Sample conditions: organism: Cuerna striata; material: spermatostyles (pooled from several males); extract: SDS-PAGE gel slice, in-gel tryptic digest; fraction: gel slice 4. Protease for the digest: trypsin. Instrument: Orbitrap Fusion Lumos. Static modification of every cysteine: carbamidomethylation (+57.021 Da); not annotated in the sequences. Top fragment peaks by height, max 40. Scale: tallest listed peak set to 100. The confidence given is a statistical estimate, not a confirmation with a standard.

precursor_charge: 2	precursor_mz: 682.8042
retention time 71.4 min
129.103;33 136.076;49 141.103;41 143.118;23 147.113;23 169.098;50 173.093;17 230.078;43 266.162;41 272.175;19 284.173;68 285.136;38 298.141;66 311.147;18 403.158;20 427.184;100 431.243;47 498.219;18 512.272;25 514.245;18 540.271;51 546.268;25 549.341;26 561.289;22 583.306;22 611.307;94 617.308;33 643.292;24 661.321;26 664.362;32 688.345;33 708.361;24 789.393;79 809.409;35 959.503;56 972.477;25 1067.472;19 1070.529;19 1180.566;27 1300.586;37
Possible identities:
1. DNYYTFGVEEK (99%)
Mods: none; Formula: C62H85N13O22; Theoretical neutral mass: 1363.5932 Da; Mass error: +0.5 ppm; Explained intensity: 17%; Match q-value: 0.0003; Protein match: 26S proteasome non-ATPase regulatory subunit 8 (g.22730, A0A1B6F191); Protein positions: 187-197; Order taken from the database: D1-N2, G7-E10
Peak assignments:
129.103;33 [y1-H2O] 136.076;49 [imm Y] 141.103;41 [none] 143.118;23 [none] 147.113;23 [y1] 169.098;50 [none] 173.093;17 [none] 230.078;43 [b2] 266.162;41 [none] 272.175;19 [none] 284.173;68 [none] 285.136;38 [none] 298.141;66 [none] 311.147;18 [none] 403.158;20 [none] 427.184;100 [none] 431.243;47 [none] 498.219;18 [none] 512.272;25 [none] 514.245;18 [none] 540.271;51 [none] 546.268;25 [none] 549.341;26 [none] 561.289;22 [y5] 583.306;22 [none] 611.307;94 [none] 617.308;33 [none] 643.292;24 [none] 661.321;26 [none] 664.362;32 [none] 688.345;33 [none] 708.361;24 [y6] 789.393;79 [none] 809.409;35 [y7] 959.503;56 [none] 972.477;25 [y8] 1067.472;19 [none] 1070.529;19 [none] 1180.566;27 [none] 1300.586;37 [none]